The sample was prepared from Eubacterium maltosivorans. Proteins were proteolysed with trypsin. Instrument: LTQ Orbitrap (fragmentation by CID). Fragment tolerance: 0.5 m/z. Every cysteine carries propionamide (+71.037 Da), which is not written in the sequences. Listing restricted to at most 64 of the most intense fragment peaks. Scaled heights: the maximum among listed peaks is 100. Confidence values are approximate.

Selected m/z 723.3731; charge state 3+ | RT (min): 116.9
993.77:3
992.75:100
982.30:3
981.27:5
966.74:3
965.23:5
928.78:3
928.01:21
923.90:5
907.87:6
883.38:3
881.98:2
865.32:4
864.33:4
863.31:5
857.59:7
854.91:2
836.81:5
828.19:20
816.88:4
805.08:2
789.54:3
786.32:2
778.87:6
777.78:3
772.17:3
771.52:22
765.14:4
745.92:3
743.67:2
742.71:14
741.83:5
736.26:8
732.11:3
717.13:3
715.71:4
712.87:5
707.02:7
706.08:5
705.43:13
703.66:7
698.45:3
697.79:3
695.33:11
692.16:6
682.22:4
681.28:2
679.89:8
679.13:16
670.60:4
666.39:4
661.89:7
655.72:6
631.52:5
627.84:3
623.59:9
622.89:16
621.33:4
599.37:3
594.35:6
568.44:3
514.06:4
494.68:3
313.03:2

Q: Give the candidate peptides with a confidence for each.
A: AIEEAIALIGQADEHLM[Oxidation]EAK (0.98)

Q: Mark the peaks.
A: y11++ 622.89 | y12++ 679.13 | b7+ 698.45 | y14++ 771.52 | y15++ 828.19 | y17++ 928.01 | y18++ 992.75

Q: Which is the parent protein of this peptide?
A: Zinc transporter (CPZ25_018720, A0A4P9CFH4), residues 96 to 115.

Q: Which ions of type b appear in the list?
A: b7.

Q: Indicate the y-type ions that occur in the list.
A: y11, y12, y14, y15, y17 and y18.

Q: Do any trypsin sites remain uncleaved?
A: None present.